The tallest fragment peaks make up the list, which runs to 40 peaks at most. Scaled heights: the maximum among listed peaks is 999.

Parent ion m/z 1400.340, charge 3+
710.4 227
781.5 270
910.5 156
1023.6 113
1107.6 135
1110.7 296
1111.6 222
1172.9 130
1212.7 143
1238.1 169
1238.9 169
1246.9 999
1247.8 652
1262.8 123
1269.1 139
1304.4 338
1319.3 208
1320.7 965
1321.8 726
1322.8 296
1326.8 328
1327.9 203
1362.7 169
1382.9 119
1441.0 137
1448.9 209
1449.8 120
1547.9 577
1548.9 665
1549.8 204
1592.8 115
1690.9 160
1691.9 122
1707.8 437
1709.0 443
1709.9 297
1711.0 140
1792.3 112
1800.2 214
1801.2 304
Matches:
- NPFNKPNIETGENHN(deam)GQSISNENDVKPISIEAPQFYR	0.55
- NPFNKPNIETGENHNGQSISNEN(deam)DVKPISIEAPQFYR	0.10
- NPFNKPNIETGENHNGQSISN(deam)ENDVKPISIEAPQFYR	0.05
- NPFNKPNIETGENHNGQ(deam)SISNENDVKPISIEAPQFYR	0.05
Precursor neutral mass: 4197.998 Da
Ions assigned under the best match:
1246.9 → y22++
1320.7 → y11
1321.8 → y11 isotope
1548.9 → y13 isotope
1547.9 → y13
1709.0 → b15 isotope
1707.8 → b15
1304.4 → y23++
1326.8 → b24++
1110.7 → y9 or y19++
781.5 → y6
710.4 → y5
1800.2 → y32++
1448.9 → y12
1238.9 → b34+++
1362.7 → y36+++
910.5 → y7
1212.7 → b11
1269.1 → b23++
1449.8 → y12 isotope
1592.8 → b14
1023.6 → y8

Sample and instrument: Source organism: Saccharomyces cerevisiae. Digest: trypsin. For these measurements the instrument was Orbitrap Fusion. Fragment tolerance: 0.5 m/z.